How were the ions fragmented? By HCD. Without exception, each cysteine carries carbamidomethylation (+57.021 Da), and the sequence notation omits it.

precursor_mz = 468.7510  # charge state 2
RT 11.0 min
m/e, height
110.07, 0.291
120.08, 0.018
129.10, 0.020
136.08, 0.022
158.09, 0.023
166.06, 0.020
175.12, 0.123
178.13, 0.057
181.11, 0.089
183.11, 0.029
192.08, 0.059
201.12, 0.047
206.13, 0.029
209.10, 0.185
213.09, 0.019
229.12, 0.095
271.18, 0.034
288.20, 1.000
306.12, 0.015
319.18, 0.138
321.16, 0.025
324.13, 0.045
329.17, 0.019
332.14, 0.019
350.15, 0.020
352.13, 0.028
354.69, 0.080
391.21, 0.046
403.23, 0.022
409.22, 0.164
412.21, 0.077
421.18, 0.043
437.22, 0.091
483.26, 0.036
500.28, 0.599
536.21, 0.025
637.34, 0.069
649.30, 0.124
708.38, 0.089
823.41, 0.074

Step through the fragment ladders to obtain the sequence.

Since the precursor at m/z 468.7510 has charge 2+, its neutral mass is 935.487 Da.

y series, read from the C-terminus, beginning at water plus a proton (19.018):
y1 175.12: +156.10 = R
y2 288.20: +113.08 = L/I
y3 403.23: +115.03 = D
y4 500.28: +97.05 = P
y5 637.34: +137.06 = H
y6 708.38: +71.04 = A
y7 823.41: +115.03 = D
Remaining mass between the last y ion and MH+: 113.08 = L/I

b ions in order from the N-terminus, measured from a proton (1.007):
b2 229.12: +228.11 = a gap that fits D + L/I, or E + V, or M + P (order open)
b4 437.22: +208.10 = a gap that fits A + H (order open)
b6 649.30: +212.08 = a gap that fits D + P (order open)
From the end of the b ladder to the whole peptide (MH+, less water): 269.18 = a gap that fits L/I + R (order open)

The match is LDAHPDIR (calculated mass 935.482 Da). The ladders do not distinguish L from I.

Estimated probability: 99%
Interpreted peaks: 175.12 y1, 288.20 y2, 403.23 y3, 500.28 y4, 637.34 y5, 319.18 y5++, 708.38 y6, 354.69 y6++, 823.41 y7, 412.21 y7++, 229.12 b2, 437.22 b4, 649.30 b6, 158.09 y1-NH3, 271.18 y2-NH3, 483.26 y4-NH3, 201.12 a2, 409.22 a4, 181.11 int AH-CO, 209.10 int AH, 213.09 int PD, 324.13 int DAH, 350.15 int HPD, 421.18 int DAHP, 110.07 imm H